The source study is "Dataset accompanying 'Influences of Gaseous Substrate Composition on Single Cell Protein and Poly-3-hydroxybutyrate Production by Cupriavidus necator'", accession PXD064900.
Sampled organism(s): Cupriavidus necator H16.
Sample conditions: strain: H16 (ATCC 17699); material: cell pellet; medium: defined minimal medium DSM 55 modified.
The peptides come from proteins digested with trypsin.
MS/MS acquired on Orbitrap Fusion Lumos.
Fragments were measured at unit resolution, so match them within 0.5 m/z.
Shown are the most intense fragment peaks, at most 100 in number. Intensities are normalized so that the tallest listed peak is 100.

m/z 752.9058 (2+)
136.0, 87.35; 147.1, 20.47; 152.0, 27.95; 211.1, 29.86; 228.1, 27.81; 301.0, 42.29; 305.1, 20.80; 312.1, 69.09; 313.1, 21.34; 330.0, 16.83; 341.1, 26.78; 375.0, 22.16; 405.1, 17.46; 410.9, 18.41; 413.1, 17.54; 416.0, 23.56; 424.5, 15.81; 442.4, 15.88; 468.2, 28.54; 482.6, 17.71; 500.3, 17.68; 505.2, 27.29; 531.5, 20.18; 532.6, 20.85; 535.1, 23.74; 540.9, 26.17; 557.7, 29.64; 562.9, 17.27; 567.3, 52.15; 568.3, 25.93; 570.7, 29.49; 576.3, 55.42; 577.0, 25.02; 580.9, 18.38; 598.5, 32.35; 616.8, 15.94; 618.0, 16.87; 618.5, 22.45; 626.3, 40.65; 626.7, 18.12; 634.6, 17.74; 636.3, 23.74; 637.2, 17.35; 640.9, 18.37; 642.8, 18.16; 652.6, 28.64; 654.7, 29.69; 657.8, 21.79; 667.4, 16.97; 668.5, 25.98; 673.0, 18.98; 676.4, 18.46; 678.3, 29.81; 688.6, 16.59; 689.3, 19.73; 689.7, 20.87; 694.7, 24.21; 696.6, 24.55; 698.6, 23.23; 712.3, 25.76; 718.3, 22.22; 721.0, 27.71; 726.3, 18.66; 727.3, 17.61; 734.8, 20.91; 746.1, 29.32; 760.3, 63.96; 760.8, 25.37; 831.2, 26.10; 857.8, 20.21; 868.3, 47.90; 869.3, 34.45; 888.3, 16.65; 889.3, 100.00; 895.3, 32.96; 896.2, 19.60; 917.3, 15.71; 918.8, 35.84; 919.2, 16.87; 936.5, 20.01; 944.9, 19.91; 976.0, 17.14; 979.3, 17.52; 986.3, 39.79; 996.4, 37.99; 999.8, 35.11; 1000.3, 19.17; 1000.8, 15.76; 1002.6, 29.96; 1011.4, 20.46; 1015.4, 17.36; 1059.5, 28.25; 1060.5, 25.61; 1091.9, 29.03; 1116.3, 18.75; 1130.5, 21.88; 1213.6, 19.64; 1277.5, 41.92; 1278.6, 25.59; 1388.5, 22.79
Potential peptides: {"VQM[Oxidation]AGIEALTGLTGK": "99%"}
Mods: oxidation on M3; Calculated monoisotopic mass: 1503.7967 Da; Error: +0.2 ppm; Matched intensity: 19%; Source protein: Phasin (PHA-granule associated protein) (phaP4, Q0JZM1); Protein positions: 12-26; Organism: Cupriavidus necator; Observed mass: 1503.797 Da
Fragment matches:
- 147.1: y1
- 305.1: y3
- 576.3: y6
- 689.3: y7
- 760.3: y8
- 889.3: y9
- 1002.6: y10
- 1059.5: y11
- 1130.5: y12
- 1277.5: y13
- 228.1: b2
- 375.0: b3
- 211.1: b2-NH3
- 1278.6: y13 iso1